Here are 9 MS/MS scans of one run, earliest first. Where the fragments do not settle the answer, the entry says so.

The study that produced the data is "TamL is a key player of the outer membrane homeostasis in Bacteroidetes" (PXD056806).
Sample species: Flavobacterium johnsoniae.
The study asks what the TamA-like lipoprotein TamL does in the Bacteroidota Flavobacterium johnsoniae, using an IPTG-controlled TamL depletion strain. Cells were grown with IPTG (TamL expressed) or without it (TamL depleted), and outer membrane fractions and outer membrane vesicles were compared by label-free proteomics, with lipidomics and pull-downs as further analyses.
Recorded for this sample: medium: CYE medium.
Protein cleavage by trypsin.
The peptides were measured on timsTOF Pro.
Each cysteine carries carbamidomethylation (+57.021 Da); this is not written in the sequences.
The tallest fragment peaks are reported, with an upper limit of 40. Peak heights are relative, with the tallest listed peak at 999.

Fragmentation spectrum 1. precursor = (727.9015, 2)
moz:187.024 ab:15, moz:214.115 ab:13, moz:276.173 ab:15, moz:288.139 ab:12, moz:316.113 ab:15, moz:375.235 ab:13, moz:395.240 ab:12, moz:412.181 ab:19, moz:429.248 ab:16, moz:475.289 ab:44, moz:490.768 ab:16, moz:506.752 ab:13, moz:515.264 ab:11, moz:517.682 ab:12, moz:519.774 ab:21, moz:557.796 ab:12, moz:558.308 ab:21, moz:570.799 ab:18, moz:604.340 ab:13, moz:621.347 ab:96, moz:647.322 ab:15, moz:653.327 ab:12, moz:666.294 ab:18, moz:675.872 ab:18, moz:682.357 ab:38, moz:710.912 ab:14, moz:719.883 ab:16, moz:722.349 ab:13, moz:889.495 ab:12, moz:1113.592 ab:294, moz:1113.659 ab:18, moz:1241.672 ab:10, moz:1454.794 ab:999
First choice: NVKPENAVQTVGAK [more likely than not]
Ions assigned:
y5: 475.289
y11: 1113.592
y12: 1241.672
y12++: 621.347
b2: 214.115
b6: 682.357
b9++: 490.768
precursor: 1454.794
int. PENA: 412.181

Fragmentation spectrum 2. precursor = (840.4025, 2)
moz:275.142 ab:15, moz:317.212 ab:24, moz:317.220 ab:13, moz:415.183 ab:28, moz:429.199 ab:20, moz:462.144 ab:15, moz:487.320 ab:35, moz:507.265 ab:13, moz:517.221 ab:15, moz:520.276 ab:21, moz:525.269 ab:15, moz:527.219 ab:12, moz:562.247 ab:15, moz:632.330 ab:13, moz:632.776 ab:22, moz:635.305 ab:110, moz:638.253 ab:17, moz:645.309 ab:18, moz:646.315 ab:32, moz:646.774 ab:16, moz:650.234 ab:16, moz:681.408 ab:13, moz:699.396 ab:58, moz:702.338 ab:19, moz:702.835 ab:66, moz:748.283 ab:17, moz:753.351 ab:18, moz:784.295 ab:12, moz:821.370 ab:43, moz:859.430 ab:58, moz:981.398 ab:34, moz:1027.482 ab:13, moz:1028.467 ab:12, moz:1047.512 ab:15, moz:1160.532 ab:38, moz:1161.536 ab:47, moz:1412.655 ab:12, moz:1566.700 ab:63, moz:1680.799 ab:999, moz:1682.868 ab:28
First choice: IYDKDDACPDVAGLK [almost certain]
Mods: only the fixed ones
Precursor mass error: +1.9 ppm
Backbone bonds with an ion: 9 of 14
Ions assigned:
y3: 317.220
y5: 487.320
y7: 699.396
y8: 859.430
y11: 1160.532
y13++: 702.338
y14: 1566.700
b4: 520.276
b5: 635.305
b7: 821.370
b8: 981.398
b11++: 646.774
y10-H2O: 1027.482
y10-NH3: 1028.467
b11-NH3++: 638.253
y11 M+1: 1161.536

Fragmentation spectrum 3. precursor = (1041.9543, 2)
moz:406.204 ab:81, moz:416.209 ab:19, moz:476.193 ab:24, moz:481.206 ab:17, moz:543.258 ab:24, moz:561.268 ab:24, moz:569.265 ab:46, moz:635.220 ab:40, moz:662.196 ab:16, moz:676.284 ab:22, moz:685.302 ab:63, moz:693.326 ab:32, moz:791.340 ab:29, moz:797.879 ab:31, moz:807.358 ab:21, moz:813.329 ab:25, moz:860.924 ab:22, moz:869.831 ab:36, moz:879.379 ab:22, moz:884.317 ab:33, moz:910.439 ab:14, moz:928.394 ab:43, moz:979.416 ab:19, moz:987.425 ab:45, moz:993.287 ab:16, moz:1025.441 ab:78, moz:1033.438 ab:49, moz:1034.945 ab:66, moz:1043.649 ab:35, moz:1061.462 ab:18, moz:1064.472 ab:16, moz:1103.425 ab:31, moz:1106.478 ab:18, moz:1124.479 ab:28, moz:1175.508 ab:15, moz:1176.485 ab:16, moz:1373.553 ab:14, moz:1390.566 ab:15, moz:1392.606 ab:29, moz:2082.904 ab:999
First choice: LNTSYNNTNTFQ(+0.98)DYGSSR [more likely than not] or LNTSYNNTN(+0.98)TFQDYGSSR [less likely]
The peaks do not settle the modification site.
Ions assigned (best match):
y4: 406.204
y5: 569.265
y7: 813.329
y9: 1061.462
y10: 1175.508
y12: 1390.566
y16++: 928.394
b4: 416.209
b6: 693.326
b7: 807.358
y12-NH3: 1373.553
b5-H2O: 561.268
b6-NH3: 676.284
b10-NH3: 1106.478
precursor-NH3++: 1033.438
precursor: 2082.904

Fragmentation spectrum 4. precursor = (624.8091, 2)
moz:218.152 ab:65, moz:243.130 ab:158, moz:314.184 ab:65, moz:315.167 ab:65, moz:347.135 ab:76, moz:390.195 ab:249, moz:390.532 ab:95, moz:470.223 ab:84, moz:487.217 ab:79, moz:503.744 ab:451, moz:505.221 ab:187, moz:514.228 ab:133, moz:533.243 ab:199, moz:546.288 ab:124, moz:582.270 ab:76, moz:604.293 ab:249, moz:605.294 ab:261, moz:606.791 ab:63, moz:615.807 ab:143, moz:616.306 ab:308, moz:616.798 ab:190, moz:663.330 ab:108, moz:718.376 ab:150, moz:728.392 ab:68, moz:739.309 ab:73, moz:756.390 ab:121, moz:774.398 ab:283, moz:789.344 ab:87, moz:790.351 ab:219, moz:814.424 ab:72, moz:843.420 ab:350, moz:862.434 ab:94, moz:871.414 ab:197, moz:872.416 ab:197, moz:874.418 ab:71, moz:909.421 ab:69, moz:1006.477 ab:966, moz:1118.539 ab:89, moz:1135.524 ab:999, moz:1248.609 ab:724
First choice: LEYS(-18.01)GLVDGDAK [highly likely]
Mods: dehydration on S4
Precursor mass error: +0.2 ppm
Backbone bonds with an ion: 8 of 11
Ions assigned:
y2: 218.152
y4: 390.195
y5: 505.221
y6: 604.293
y8: 774.398
y9: 843.420
y10: 1006.477
y10++: 503.744
y11: 1135.524
b2: 243.130
y3-H2O: 315.167
y5-H2O: 487.217
y8-H2O: 756.390
b5-H2O: 514.228
precursor-H2O++: 615.807
precursor-NH3++: 616.306
precursor: 1248.609

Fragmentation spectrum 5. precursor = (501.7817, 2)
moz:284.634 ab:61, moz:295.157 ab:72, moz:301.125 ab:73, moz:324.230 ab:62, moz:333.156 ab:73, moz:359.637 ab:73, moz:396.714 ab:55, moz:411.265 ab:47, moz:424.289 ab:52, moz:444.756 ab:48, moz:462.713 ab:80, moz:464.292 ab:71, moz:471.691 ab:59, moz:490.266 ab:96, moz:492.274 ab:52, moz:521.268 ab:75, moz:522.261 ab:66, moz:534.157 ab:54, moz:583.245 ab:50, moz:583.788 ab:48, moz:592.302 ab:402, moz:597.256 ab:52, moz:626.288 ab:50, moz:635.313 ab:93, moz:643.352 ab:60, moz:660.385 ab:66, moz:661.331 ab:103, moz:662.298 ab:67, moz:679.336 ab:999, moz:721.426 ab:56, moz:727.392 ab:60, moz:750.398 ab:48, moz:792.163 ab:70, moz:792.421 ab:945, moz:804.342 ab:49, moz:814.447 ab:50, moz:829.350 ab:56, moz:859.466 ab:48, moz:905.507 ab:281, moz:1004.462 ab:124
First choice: PLISATGSTR [almost certain]
Mods: none
Precursor mass error: -1.7 ppm
Backbone bonds with an ion: 6 of 9
Ions assigned:
y5: 521.268
y6: 592.302
y7: 679.336
y8: 792.421
y8++: 396.714
y9: 905.507
b3: 324.230
b4: 411.265
b8: 727.392
y7-H2O: 661.331
b5-H2O: 464.292

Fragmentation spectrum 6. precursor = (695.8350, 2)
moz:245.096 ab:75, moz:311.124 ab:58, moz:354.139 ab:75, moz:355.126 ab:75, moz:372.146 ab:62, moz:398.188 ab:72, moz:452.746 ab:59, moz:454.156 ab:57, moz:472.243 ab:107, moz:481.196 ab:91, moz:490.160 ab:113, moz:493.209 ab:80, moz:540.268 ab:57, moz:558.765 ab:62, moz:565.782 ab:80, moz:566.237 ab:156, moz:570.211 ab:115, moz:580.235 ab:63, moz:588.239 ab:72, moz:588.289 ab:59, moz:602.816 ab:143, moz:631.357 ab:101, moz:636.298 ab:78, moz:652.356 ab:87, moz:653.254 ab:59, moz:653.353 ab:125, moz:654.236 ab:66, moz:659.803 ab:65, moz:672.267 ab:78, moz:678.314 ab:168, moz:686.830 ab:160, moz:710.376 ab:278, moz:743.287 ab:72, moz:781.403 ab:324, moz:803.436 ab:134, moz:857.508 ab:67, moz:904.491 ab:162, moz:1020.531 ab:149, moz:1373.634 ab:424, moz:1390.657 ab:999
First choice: ENQDTTAHSFLK [highly likely]
Mods: none
Precursor mass error: +2.1 ppm
Backbone bonds with an ion: 5 of 11
Ions assigned:
y5: 631.357
y7: 803.436
y8: 904.491
y8++: 452.746
b3: 372.146
b10++: 566.237
y10-NH3++: 565.782
b3-H2O: 354.139
b3-NH3: 355.126
b5-H2O: 570.211
b7-NH3: 743.287
precursor-H2O++: 686.830
precursor: 1390.657

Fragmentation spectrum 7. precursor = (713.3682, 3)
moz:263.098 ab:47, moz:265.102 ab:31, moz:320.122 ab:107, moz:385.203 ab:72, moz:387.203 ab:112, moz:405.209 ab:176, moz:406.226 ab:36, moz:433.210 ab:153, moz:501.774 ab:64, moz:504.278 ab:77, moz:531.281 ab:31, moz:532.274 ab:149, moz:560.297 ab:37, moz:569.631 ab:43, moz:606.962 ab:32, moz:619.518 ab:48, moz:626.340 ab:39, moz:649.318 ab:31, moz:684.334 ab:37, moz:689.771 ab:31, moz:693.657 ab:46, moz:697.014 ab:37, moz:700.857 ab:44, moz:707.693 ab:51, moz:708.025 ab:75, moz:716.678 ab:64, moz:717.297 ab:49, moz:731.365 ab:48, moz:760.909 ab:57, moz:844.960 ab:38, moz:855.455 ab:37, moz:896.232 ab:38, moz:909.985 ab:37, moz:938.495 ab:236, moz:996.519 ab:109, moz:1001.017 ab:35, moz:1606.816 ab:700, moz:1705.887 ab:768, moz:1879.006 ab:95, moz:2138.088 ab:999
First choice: FDGIVSTITSN(+0.98)GKEIIEEGK [more likely than not]
Ions assigned:
y9++: 501.774
y15: 1606.816
y16: 1705.887
y17++: 909.985
y18++: 938.495
b2: 263.098
b3: 320.122
b4: 433.210
b5: 532.274
y13-H2O++: 700.857
a4: 405.209
a5: 504.278
precursor-NH3+++: 707.693
precursor: 2138.088
int. DGIV: 385.203
precursor-NH3+++ M+1: 708.025

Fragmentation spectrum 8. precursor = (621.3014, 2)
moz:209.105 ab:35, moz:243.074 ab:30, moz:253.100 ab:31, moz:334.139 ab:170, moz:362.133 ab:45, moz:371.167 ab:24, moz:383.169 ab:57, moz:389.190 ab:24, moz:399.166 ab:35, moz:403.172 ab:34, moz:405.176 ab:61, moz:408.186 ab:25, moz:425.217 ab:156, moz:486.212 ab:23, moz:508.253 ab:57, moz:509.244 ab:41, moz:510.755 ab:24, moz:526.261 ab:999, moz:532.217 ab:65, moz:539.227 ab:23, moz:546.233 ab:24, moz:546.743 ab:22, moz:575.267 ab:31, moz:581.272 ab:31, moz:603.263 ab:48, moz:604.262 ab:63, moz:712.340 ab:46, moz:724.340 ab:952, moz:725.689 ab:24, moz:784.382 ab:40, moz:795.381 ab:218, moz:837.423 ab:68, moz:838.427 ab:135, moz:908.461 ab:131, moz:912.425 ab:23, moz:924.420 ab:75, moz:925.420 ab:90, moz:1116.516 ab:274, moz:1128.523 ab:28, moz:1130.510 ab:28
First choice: EGFALNYYHK [more likely than not]
Ions assigned:
y5: 724.340
y6: 837.423
y7: 908.461
b3: 334.139
b4: 405.176

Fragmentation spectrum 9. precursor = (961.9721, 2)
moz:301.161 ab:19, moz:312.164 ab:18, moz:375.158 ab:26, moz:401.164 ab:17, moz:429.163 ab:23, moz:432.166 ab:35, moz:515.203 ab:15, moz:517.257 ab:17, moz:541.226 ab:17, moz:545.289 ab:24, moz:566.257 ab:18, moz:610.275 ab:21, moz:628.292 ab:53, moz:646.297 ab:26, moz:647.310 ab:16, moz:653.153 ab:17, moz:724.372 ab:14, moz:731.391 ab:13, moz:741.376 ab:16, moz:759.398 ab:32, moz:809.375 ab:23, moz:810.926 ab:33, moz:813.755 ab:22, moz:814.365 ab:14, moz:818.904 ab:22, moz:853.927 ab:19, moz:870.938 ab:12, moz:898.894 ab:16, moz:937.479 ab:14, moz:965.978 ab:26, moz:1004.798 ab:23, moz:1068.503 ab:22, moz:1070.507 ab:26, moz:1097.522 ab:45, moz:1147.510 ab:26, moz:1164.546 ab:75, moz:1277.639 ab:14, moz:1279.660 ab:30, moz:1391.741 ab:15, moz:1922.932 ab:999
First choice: NSTETIIPDVSKDDFNK [highly likely]
Mods: none
Precursor mass error: +1.4 ppm
Backbone bonds with an ion: 4 of 16
Ions assigned:
y10: 1164.546
y11: 1277.639
y14++: 810.926
b4: 432.166
b6: 646.297
b7: 759.398
y10-NH3: 1147.510
b5-H2O: 515.203
b6-H2O: 628.292
b7-H2O: 741.376
a7: 731.391
precursor: 1922.932